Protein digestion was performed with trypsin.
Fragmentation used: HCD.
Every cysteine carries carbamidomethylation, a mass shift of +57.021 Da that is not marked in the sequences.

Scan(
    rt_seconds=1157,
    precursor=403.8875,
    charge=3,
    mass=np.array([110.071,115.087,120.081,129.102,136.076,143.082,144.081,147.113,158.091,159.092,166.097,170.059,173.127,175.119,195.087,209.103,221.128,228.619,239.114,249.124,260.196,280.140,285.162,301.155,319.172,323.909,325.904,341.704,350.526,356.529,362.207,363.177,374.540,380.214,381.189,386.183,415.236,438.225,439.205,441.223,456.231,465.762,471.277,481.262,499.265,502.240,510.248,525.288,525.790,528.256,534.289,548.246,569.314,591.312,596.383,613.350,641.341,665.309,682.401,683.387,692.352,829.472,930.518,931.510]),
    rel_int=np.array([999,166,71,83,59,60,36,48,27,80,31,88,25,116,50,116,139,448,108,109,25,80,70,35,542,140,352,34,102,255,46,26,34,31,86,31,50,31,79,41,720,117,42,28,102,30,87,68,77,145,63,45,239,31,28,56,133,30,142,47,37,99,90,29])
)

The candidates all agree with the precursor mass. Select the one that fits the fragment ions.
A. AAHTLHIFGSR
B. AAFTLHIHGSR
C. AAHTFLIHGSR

(C)
Matched b and y ions by option: 10 for A, 9 for B and 18 for C.

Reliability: very strong
Ions assigned: 110.071 [imm(H)] | 115.087 [a2] | 120.081 [imm(F)] | 143.082 [b2] | 158.091 [y1-NH3] | 175.119 [y1] | 195.087 [HG internal] | 209.103 [AH internal] | 221.128 [TF-CO internal] | 228.619 [y4++] | 239.114 [HT internal] | 249.124 [TF internal] | 280.140 [b3] | 285.162 [y5++] | 319.172 [y3] | 341.704 [y6++] | 356.529 [y9+++] | 362.207 [TFL internal] | 363.177 [b4-H2O] | 381.189 [b4] | 386.183 [HTF internal] | 415.236 [y7++] | 438.225 [y4-H2O] | 439.205 [y4-NH3] | 456.231 [y4] | 465.762 [y8++] | 499.265 [HTFL internal] | 510.248 [b5-H2O] | 525.288 [y9-H2O++] | 525.790 [y9-H2O++ 13C] | 528.256 [b5] | 534.289 [y9++] | 569.314 [y5] | 613.350 [a6] | 641.341 [b6] | 682.401 [y6] | 829.472 [y7] | 930.518 [y8]